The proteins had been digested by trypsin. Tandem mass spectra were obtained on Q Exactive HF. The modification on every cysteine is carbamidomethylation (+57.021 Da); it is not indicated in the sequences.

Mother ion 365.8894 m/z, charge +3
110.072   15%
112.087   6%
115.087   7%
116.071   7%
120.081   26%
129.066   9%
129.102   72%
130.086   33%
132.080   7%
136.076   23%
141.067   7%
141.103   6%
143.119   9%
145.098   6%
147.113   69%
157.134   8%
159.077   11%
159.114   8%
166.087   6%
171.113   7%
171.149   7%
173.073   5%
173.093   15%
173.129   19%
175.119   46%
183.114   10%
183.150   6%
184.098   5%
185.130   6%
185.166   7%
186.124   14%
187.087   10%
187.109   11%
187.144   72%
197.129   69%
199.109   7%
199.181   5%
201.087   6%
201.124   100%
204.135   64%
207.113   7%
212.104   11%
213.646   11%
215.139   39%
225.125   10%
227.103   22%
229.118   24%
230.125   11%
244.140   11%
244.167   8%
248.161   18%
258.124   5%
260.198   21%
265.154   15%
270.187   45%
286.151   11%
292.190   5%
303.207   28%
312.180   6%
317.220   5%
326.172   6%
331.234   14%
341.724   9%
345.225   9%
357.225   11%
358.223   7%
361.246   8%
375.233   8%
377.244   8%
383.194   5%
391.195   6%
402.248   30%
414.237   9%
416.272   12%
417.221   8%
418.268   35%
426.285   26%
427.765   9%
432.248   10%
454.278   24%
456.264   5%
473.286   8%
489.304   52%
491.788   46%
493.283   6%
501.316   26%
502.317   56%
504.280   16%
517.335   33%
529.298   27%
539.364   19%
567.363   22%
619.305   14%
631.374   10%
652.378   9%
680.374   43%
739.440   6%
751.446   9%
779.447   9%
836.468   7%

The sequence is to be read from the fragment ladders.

The precursor m/z of 365.8894 at charge 3+ translates to a neutral mass of 1094.646 Da.

Stepping through the y ions from the C-terminus, beginning from water plus a proton (19.018):
y1 147.113: +128.095 = K
y2 204.135: +57.022 = G
y3 303.207: +99.072 = V
y4 432.248: +129.041 = E
y5 529.298: +97.050 = P
y7 739.440: +210.142 = a mass that would fit L/I + P
What is left from the last y ion to MH+: 356.21 = a stretch that the mass alone does not identify

b series, read from the N-terminus, starting from a proton (1.007):
b2 201.124: +200.117 = a mass that would fit L/I + S, or T + V
b3 357.225: +156.101 = R
b4 454.278: +97.053 = P
b5 567.363: +113.085 = L/I

Result: <gap 200.117>RPLPEVGK, incomplete where a mass is shown. Mass does not tell L from I, so L stands for either.

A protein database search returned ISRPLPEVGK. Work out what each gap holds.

IS weighs 200.116, for the gap of 200.117.
The peptide's calculated mass is 1094.645 Da.

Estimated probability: 0.99
Identified fragments: 112.087 = imm(R-NH3), 129.102 = y1-H2O, 130.086 = y1-NH3, 147.113 = y1, 173.129 = a2, 183.114 = b2-H2O, 186.124 = y2-H2O, 187.109 = y2-NH3, 201.124 = b2, 204.135 = y2, 265.154 = y5(2+), 303.207 = y3, 326.172 = internal PEV, 357.225 = b3, 383.194 = internal PEVG, 414.237 = y4-H2O, 426.285 = a4, 432.248 = y4, 454.278 = b4, 491.788 = y9(2+), 529.298 = y5, 539.364 = a5, 567.363 = b5, 739.440 = y7